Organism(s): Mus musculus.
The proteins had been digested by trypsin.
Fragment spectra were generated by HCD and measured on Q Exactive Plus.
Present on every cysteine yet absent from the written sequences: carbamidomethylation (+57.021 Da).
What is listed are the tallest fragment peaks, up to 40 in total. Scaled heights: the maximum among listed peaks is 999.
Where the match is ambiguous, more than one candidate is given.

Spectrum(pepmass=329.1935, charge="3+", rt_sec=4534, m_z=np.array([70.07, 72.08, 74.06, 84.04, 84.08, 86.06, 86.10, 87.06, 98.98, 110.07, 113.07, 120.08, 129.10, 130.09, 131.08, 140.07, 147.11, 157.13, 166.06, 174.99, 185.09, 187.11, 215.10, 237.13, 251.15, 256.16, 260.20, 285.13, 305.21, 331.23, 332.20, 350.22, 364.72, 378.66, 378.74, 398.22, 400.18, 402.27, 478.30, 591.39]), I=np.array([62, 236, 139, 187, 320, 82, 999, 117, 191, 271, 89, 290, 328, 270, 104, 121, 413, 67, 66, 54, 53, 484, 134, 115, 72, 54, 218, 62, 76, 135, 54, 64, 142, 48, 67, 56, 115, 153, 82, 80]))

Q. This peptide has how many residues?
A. 10 residues long.

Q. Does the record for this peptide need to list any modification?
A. Nope.

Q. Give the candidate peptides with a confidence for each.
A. DVNAAIAAIK (99%)

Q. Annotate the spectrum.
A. {"immonium V": 72.08, "y1 2+": 74.06, "immonium K-NH3": 84.08, "immonium L/I": 86.10, "immonium N": 87.06, "y1-H2O": 129.10, "y1-NH3": 130.09, "y1": 147.11, "a2": 187.11, "b2": 215.10, "internal-AAI": 256.16, "y2": 260.20, "y3": 331.23, "b4": 400.18, "y4": 402.27}

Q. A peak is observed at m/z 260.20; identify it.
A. At m/z 260.20: y2, corresponding to the last 2 residues (IK), charge 1+.

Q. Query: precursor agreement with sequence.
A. Theoretical m/z 329.1941; mass error -1.7 ppm.